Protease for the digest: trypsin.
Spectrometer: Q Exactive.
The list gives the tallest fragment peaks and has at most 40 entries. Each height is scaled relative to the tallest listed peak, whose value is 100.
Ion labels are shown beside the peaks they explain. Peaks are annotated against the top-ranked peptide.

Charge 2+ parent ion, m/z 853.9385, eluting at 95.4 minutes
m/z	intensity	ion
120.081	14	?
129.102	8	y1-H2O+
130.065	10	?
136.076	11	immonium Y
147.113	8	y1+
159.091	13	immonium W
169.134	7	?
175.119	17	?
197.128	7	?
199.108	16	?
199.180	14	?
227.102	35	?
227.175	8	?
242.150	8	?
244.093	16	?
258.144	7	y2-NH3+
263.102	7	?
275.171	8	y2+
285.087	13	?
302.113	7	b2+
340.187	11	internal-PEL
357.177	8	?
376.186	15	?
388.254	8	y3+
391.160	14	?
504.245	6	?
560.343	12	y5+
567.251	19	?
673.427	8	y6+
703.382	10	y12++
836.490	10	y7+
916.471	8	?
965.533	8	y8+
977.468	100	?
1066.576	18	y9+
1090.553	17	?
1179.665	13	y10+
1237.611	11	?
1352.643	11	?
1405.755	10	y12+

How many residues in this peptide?
14 residues long.

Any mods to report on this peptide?
None.

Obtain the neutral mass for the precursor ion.
That works out to 1705.862 Da: (m/z − 1.00728) × 2.

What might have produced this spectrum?
WDPELTEYITAIQK [0.99]

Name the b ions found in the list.
b2.

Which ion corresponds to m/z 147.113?
m/z 147.113 is due to y1+, that is, the last residue (K), charge 1+.

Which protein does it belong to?
fructose-bisphosphatase (PANT1444_LOCUS13272, A0A7S0EVS8), residues 107 to 120.